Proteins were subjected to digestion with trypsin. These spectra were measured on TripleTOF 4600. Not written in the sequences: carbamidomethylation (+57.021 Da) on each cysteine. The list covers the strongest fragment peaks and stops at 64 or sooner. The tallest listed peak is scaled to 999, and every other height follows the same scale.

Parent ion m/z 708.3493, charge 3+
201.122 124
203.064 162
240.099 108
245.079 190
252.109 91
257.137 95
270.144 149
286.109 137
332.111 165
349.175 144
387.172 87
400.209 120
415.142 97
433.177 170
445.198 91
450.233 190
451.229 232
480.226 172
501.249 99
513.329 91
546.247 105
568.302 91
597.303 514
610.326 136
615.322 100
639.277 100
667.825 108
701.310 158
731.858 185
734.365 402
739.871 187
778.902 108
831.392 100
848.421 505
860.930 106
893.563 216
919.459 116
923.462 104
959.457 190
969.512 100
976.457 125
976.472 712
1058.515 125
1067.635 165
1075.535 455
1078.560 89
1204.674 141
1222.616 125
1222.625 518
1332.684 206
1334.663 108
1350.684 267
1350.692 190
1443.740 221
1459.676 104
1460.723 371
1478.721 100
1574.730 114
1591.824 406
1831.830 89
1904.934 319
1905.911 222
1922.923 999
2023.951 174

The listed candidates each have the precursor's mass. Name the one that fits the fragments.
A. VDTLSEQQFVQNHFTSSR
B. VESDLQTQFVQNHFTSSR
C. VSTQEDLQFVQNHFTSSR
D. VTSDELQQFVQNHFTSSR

Best fit: D
b and y ions matched in the spectrum: 9 for A, 7 for B, 7 for C and 13 for D.

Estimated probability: 99%
Peak labels: y4+ = 450.233, y5+ = 597.303, y6+ = 734.365, y7+ = 848.421, y8+ = 976.457, y9+ = 1075.535, y10+ = 1222.616, y11+ = 1350.684, y12+ = 1478.721, y12++ = 739.871, y13+ = 1591.824, y14++ = 860.930, y16+ = 1922.923, y17+ = 2023.951, b2+ = 201.122, y7-NH3+ = 831.392, y8-NH3+ = 959.457, y8-NH3++ = 480.226, y9-NH3+ = 1058.515, y12-H2O+ = 1460.723, y16-H2O+ = 1904.934, y16-NH3+ = 1905.911, b3-H2O+ = 270.144, int(SDE) = 332.111, int(SDEL) = 445.198